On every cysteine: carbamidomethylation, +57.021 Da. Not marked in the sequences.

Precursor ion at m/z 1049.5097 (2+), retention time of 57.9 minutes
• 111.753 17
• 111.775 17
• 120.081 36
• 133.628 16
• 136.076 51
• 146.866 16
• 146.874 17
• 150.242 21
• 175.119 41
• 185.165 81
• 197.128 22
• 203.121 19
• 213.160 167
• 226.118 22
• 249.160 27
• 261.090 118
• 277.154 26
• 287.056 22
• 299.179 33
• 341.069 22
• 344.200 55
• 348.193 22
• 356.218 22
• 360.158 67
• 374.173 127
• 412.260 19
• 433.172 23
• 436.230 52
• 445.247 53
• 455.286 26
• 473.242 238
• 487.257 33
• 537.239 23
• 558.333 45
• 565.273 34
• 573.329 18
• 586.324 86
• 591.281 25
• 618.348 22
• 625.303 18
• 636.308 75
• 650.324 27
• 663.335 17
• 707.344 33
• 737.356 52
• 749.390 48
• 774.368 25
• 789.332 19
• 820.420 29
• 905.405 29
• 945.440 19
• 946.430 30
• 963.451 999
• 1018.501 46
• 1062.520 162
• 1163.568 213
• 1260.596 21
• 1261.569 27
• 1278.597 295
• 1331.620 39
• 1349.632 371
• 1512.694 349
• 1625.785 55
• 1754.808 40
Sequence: IVMELYADTVPETAENFR
Confidence: 0.99
Other possibilities: none close
PTMs: none | Cleavages seen: 14 of 17 | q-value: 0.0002 | Measured neutral mass: 2097.005 Da | Residues whose order the peaks leave open: I1-V2, P11-E12, N16-F17
Peak annotations: y1+ (175.119), y3+ (436.230), y4+ (565.273), y5+ (636.308), y6+ (737.356), y8+ (963.451), y9+ (1062.520), y10+ (1163.568), y11+ (1278.597), y12+ (1349.632), y13+ (1512.694), y14+ (1625.785), y15+ (1754.808), b2+ (213.160), b3+ (344.200), b4+ (473.242), b5+ (586.324), b6+ (749.390), b7+ (820.420), y8-H2O+ (945.440), y8-NH3+ (946.430), y11-NH3+ (1261.569), y12-H2O+ (1331.620), a2+ (185.165), a4+ (445.247), a5+ (558.333), int. VP (197.128), int. LY-CO (249.160), int. ME (261.090), int. LY (277.154), int. LYA (348.193), int. VME (360.158), int. MEL (374.173), int. MELY (537.239), immonium F (120.081), immonium Y (136.076)

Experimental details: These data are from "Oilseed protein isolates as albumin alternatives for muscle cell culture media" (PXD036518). The digesting enzyme was trypsin. Acquired on Orbitrap Exploris 480 with HCD.